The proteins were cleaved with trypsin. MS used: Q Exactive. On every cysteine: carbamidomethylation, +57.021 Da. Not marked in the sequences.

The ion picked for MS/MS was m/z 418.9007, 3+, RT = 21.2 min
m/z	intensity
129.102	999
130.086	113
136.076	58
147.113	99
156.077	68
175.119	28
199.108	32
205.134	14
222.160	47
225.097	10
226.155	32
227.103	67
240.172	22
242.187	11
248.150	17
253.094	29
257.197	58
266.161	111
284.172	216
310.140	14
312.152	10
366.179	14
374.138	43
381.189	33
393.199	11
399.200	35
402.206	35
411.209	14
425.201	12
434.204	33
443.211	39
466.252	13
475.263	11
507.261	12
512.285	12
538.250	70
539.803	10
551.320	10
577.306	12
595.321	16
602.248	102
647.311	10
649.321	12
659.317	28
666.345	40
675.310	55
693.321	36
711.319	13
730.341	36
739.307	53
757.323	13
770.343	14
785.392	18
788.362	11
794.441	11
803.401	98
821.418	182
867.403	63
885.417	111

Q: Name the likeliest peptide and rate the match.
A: IKKPEM[Oxidation]LDHK (confidence 0.99)

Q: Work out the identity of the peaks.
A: y1-H2O 129.10 | y2 284.17 | y7-CH4SO 821.42 | y1-NH3 130.09 | y2-H2O 266.16 | y7 885.42 | internal PEM[Oxidation]LD 602.25 | y1 147.11 | y7-H2O 867.40 | internal PEM[Oxidation]LDH 739.31 | internal PEM[Oxidation] 374.14 | y7^2 443.21 | y3 399.20 | y3-H2O 381.19 | y7-H2O^2 434.20 | y5 659.32 | y5-CH4SO 595.32 | internal LDH 366.18 | y7-CH4SO^2 411.21 | y6-H2O 770.34 | y4 512.29 | y8^2 507.26 | y8-CH4SO^2 475.26 | y6 788.36 | b2 242.19

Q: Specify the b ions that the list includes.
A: b2.

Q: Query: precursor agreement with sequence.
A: m/z (calc) = 418.9007; error = +0.1 ppm.

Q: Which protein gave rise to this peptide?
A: Lipoprotein (TDE_0731, Q73PR5), residues 35 to 44.

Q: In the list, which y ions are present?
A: y1, y2, y3, y4, y5, y6, y7 and y8.